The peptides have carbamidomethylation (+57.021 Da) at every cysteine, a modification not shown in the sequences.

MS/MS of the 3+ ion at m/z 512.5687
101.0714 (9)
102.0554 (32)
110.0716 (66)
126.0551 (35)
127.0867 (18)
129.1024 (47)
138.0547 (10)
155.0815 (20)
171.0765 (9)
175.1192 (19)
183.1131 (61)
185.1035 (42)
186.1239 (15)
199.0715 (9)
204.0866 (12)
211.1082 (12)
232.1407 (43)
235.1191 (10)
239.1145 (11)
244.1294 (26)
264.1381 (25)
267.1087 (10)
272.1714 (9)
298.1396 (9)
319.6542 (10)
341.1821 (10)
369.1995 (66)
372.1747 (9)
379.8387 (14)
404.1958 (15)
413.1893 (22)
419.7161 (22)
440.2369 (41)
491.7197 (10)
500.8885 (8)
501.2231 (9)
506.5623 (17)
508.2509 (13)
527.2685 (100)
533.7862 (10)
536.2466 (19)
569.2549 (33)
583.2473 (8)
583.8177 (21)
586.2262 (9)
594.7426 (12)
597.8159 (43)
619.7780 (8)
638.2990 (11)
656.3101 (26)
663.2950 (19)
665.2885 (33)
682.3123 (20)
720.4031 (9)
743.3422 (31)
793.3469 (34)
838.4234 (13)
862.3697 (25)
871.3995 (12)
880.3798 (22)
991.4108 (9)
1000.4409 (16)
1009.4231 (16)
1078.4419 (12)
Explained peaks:
- 101.0714: imm. Q
- 102.0554: imm. E
- 110.0716: imm. H
- 175.1192: y1+
- 183.1131: a2+
- 185.1035: y3++
- 211.1082: b2+
- 232.1407: y2+
- 239.1145: TH internal
- 264.1381: y5++
- 267.1087: HE internal
- 298.1396: b3+
- 319.6542: y6-H2O++
- 369.1995: y3+
- 372.1747: y7++
- 440.2369: y4+
- 491.7197: y9-H2O++
- 506.5623: p-H2O+++
- 508.2509: a5+
- 527.2685: y5+
- 536.2466: b5+
- 569.2549: y10++
- 619.7780: y11++
- 638.2990: y6-H2O+
- 656.3101: y6+
- 663.2950: y12++
- 665.2885: b6+
- 743.3422: y7+
- 793.3469: b7+
- 862.3697: b8-H2O+
- 871.3995: y8+
- 880.3798: b8+
- 991.4108: b9-H2O+
- 1000.4409: y9+
- 1009.4231: b9+
- 1078.4419: b10-H2O+
Best candidate: [Gln->pyro-Glu]-QVSTHEQSESAHGR
Certainty: 99%
PTMs: cyclisation to pyroglutamate on the N-terminus
Elemental formula: C61H94N22O25
Mass error: +5.3 ppm
Intensity explained: 67%
From protein: Filaggrin (FLG, P20930)
Species: Homo sapiens
Precursor neutral mass: 1534.684 Da
Residues the ladder does not order: Q1-V2

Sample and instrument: Sample organism: Homo sapiens. Recorded for this sample: material: stimulated saliva; extract: LysC and trypsin digest; method: nano-LC C18 reversed phase, Q Exactive HF, top12 DDA HCD. Precursors were fragmented using HCD.